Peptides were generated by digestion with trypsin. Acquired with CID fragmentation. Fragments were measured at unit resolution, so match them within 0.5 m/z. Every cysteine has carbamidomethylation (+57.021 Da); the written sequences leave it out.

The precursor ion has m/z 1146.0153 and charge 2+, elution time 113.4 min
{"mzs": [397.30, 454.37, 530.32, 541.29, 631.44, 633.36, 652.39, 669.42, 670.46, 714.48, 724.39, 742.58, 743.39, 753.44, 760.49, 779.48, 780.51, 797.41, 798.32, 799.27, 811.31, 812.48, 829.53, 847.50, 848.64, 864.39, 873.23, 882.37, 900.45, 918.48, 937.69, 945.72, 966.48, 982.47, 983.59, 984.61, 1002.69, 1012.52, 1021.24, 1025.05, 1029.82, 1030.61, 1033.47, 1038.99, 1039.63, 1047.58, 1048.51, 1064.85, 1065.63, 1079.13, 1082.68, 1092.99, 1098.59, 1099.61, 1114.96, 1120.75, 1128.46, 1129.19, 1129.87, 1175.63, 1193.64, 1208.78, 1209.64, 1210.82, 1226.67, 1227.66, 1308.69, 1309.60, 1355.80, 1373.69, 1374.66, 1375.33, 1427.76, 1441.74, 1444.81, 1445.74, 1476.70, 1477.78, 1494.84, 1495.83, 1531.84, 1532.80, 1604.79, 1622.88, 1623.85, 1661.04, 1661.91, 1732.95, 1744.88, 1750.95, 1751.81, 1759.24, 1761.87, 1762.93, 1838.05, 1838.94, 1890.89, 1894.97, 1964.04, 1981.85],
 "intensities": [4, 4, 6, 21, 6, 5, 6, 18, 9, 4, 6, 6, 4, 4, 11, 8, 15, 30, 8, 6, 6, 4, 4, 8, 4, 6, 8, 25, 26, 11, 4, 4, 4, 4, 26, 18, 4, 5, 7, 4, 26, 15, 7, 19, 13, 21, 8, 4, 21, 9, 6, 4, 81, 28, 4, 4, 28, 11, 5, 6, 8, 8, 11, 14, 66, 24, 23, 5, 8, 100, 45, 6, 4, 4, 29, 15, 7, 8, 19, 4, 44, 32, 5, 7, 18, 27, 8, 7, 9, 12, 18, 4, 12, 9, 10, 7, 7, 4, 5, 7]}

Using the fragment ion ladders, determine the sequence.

Charge 2+ and m/z 1146.0153 put the neutral mass of the precursor at 2290.016 Da.

For the y series, read from the C-terminus and start from water plus a proton (19.018):
y? 397.30: +378.28 = an unread stretch
y? 454.37: +57.07 = G
y? 541.29: +86.92 = S
y? 669.42: +128.13 = K/Q
y? 797.41: +127.99 = K/Q
y? 983.59: +186.18 = W
y? 1098.59: +115.00 = D
y? 1226.67: +128.08 = K/Q
y? 1373.69: +147.02 = F
y? 1444.81: +71.12 = A
y? 1531.84: +87.03 = S
y? 1661.04: +129.20 = E
y? 1761.87: +100.83 = T
y? 1890.89: +129.02 = E
The whole peptide (MH+) lies 400.13 above the last y ion, matching an unread stretch

For the b series, read from the N-terminus and start from a proton (1.007):
b? 530.32: +529.31 = an unread stretch
b? 631.44: +101.12 = T
b? 760.49: +129.05 = E
b? 847.50: +87.01 = S
b? 918.48: +70.98 = A
b? 1065.63: +147.15 = F
b? 1193.64: +128.01 = K/Q
b? 1308.69: +115.05 = D
b? 1494.84: +186.15 = W
b? 1622.88: +128.04 = K/Q
b? 1750.95: +128.07 = K/Q
b? 1838.05: +87.10 = S
b? 1894.97: +56.92 = G
b? 1981.85: +86.88 = S
Step from the last b ion to MH+ less water: 291.16 = tentatively C(+57.02) + M, or K/Q + Y, order unknown

Combined: (400.13 Da)ETESAF(K/Q)DW(K/Q)(K/Q)SGS(291.16 Da). These steps give only the mass of each gap.

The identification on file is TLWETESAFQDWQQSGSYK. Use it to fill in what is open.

TLW weighs 400.211, for the gap of 400.13.
YK weighs 291.158, for the gap of 291.16.
Calculated mass 2290.018 Da; observed 2290.016 Da.

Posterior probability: 99%
Assignments:
  397.30 y3
  454.37 y4
  541.29 y5
  669.42 y6
  797.41 y7
  983.59 y8
  1098.59 y9
  1226.67 y10
  1373.69 y11
  1444.81 y12
  1531.84 y13
  1661.04 y14
  1761.87 y15
  1890.89 y16
  1038.99 y17(2+)
  530.32 b4
  631.44 b5
  760.49 b6
  847.50 b7
  918.48 b8
  1065.63 b9
  1193.64 b10
  1308.69 b11
  1494.84 b12
  1622.88 b13
  1750.95 b14
  1838.05 b15
  1894.97 b16
  1981.85 b17
  652.39 y6-NH3
  779.48 y7-H2O
  780.51 y7-NH3
  966.48 y8-NH3
  1209.64 y10-NH3
  1355.80 y11-H2O
  1427.76 y12-NH3
  1744.88 y15-NH3
  742.58 b6-H2O
  829.53 b7-H2O
  900.45 b8-H2O
  1047.58 b9-H2O
  1175.63 b10-H2O
  1476.70 b12-H2O
  1477.78 b12-NH3
  1604.79 b13-H2O
  1732.95 b14-H2O
  1964.04 b17-H2O
  670.46 y6 iso1
  798.32 y7 iso1
  848.64 b7 iso1
  984.61 y8 iso1
  1048.51 b9-H2O iso1
  1099.61 y9 iso1
  1227.66 y10 iso1
  1309.60 b11 iso1
  1374.66 y11 iso1
  1445.74 y12 iso1
  1495.83 b12 iso1
  1532.80 y13 iso1
  1661.91 y14 iso1
  1762.93 y15 iso1
  1838.94 b15 iso1